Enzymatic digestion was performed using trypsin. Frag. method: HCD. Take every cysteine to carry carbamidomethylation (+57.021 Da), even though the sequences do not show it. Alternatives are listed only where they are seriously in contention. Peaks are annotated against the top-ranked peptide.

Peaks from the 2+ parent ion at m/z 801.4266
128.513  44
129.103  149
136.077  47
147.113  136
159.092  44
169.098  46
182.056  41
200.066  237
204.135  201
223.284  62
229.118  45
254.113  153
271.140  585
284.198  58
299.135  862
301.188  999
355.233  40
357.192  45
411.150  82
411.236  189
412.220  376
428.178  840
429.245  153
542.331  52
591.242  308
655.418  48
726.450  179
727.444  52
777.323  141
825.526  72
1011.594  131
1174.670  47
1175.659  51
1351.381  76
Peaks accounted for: [(147.11, "y1"), (204.14, "y2"), (301.19, "y3"), (429.25, "y4"), (542.33, "y5"), (655.42, "y6"), (726.45, "y7"), (825.53, "y8"), (1011.59, "y9"), (1174.67, "y10"), (200.07, "b2"), (299.14, "b3"), (428.18, "b4"), (591.24, "b5"), (777.32, "b6"), (129.10, "y1-H2O"), (411.24, "y4-H2O"), (412.22, "y4-NH3"), (182.06, "b2-H2O"), (411.15, "b4-NH3"), (271.14, "a3"), (229.12, "int. VE"), (284.20, "int. VAL"), (355.23, "int. LIQ"), (357.19, "int. WVA"), (136.08, "Y immonium"), (159.09, "W immonium")]
Sequence: [Formyl]-GNVEYWVALIQPGK
Certainty: 90%
Elemental formula: C75H112N18O21; Calculated monoisotopic mass: 1600.8249 Da; Error: +8.5 ppm; Order taken from the database: G1-N2